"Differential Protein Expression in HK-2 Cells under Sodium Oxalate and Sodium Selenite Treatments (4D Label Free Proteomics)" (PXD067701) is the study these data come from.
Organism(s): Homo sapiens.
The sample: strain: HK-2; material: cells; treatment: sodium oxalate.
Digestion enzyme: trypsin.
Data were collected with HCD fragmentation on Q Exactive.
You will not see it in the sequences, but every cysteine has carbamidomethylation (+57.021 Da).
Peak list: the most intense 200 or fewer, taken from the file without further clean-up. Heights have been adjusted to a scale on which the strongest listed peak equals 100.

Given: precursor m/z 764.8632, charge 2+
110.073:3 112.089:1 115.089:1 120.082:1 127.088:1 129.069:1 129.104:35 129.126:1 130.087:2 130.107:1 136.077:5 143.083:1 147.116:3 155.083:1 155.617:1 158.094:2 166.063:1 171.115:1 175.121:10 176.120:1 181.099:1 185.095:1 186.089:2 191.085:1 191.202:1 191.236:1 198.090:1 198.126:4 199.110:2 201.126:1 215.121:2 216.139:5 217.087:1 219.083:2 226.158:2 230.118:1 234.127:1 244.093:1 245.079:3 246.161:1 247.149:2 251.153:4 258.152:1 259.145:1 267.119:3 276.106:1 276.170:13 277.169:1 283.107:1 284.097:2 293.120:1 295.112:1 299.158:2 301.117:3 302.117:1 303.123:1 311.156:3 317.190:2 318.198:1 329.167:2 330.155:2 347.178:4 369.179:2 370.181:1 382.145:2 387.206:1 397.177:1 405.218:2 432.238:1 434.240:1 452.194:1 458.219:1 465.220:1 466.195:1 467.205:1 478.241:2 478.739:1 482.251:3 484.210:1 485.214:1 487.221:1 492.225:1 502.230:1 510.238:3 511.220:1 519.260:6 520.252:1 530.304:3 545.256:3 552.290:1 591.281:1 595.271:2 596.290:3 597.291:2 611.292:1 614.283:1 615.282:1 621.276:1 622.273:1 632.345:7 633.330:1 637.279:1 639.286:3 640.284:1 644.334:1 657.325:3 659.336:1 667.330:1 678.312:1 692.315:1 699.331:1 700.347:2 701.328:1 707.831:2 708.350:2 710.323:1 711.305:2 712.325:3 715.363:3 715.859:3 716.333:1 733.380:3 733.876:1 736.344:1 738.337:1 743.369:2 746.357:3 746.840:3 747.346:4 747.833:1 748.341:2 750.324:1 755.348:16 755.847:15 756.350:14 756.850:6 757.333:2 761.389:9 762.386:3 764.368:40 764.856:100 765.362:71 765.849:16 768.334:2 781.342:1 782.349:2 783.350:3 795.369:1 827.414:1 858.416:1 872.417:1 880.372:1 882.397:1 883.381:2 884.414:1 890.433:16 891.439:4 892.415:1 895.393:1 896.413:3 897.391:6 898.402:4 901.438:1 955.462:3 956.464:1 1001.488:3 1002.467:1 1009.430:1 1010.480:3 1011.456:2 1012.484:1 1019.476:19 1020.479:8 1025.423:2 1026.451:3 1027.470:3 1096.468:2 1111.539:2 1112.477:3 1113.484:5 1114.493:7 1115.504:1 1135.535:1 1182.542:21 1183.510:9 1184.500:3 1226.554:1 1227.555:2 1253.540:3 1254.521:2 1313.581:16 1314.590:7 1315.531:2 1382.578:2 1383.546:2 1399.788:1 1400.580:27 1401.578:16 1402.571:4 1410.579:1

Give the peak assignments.
ion	m/z
y1 +R	175.121
y2 +T	276.170
y3 +E	405.218
y4 +N	519.260
y5 +I	632.345
y6 +E	761.389
y7 +E	890.433
y8 +E	1019.476
y9 +Y	1182.542
y10 +M	1313.581
b2 +KS	216.139
b3 +M	347.178
b4 +Y	510.238
b5 +E	639.286
b6 +E	768.334
b10	1253.540
y1-NH3	158.094
y2-NH3	259.145
y3-H2O	387.206
y4-NH3	502.230
y6-H2O	743.369
y7-H2O	872.417
b2-H2O	198.126
b2-NH3	199.110
b3-H2O	329.167
b3-NH3	330.155
b5-H2O	621.276
b6-H2O	750.324
a4	482.251
a5	611.292
prec++	764.856
internal SM-CO	191.085
internal SM	219.083
internal NE	244.093
internal SMY	382.145
Imm-R-NH3	112.089
Imm-Y	136.077
b5 isotope	640.284
y6 isotope	762.386
prec++ isotope	765.362
y7 isotope	891.439
y8 isotope	1020.479
y10 isotope	1314.590

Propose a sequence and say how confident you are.
1) KSMYEEEINETR 99%

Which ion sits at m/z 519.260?
What appears at m/z 519.260 is y4, namely the last 4 residues (NETR), charge 1+.

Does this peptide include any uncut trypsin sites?
1, located after K1.

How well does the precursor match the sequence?
The mass error is +15.9 ppm, as the calculated m/z is 764.8510.